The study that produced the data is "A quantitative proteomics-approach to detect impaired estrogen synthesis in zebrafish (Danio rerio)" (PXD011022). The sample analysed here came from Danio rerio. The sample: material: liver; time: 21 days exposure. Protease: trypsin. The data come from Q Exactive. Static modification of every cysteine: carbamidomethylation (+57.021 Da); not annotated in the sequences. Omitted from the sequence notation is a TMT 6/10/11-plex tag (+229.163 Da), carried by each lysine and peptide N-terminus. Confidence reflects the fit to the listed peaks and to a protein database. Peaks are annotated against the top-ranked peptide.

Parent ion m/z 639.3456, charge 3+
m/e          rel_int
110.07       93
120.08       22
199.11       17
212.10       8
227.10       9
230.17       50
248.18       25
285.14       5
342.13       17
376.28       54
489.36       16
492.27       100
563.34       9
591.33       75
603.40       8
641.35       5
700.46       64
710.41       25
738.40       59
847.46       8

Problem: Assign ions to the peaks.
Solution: 110.07 Imm-H; 120.08 Imm-F; 199.11 internal PE-CO; 212.10 internal PN; 227.10 internal PE; 230.17 whole tag; 285.14 internal FH; 342.13 internal PED; 376.28 y1+; 489.36 y2+; 492.27 b2+; 563.34 a3+; 591.33 b3+; 603.40 y3+; 700.46 y4+; 710.41 a4+; 738.40 b4+

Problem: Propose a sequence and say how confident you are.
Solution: FDVFHPEDPNIK
Posterior probability: 0.99

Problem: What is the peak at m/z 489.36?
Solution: What appears at m/z 489.36 is y2+, namely the last 2 residues (IK), charge 1+.

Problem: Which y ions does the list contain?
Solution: y1, y2, y3 and y4.

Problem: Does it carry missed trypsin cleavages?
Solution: The peptide contains none.